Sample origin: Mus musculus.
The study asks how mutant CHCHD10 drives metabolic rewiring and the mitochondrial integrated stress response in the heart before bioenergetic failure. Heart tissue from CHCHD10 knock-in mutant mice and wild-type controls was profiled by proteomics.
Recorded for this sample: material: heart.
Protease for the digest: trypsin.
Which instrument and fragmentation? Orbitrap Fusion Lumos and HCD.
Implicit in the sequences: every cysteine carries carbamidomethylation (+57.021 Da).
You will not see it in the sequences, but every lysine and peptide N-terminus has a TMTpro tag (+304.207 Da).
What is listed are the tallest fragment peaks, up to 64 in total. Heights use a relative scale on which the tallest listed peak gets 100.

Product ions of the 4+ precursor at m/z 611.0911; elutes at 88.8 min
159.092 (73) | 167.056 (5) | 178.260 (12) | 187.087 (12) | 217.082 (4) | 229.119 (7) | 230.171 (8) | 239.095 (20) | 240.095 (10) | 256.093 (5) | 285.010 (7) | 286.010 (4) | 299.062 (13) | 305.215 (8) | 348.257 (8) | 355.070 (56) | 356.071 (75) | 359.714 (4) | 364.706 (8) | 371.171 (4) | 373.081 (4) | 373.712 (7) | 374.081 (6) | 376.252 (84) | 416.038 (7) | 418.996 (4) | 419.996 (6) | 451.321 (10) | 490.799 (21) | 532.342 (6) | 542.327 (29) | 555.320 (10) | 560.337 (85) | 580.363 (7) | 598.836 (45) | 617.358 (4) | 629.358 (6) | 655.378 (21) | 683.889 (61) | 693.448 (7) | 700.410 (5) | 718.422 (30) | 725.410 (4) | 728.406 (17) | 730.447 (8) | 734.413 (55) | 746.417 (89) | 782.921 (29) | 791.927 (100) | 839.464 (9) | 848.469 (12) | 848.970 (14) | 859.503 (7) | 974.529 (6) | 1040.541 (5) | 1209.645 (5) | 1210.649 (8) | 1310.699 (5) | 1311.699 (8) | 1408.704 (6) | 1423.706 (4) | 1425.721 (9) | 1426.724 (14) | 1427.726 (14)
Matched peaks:
451.321 → y1 +K
580.363 → y2 +E
693.448 → y3 +L
490.799 → y5^2 +MR
555.320 → y6^2 +E
598.836 → y7^2 +S
655.378 → y8^2 +L
683.889 → y9^2 +G
734.413 → y10^2 +T
791.927 → y11^2 +D
848.469 → y12^2 +I
376.252 → b1 +A
560.337 → b3 +PS
746.417 → b4 +W
859.503 → b5 +I
974.529 → b6 +D
725.410 → y10-18^2
782.921 → y11-18^2
839.464 → y12-18^2
542.327 → b3-18
728.406 → b4-18
348.257 → a1
532.342 → a3
718.422 → a4
217.082 → internal DT
229.119 → internal ID
371.171 → internal PSW
159.092 → W immonium
305.215 → intact tag
848.970 → y12^2 isotope
What it could be:
1) APSWIDTGLSEMRLEK (confidence 99%)
Molecular formula: C96[13C]14H179N23[15N]4O32S
Calculated monoisotopic mass: 2440.3281 Da
Precursor mass error: +2.9 ppm
Bond coverage: 13 of 15
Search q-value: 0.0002
Organism: Mus musculus
Residues the ladder does not order: P2-S3, M12-R13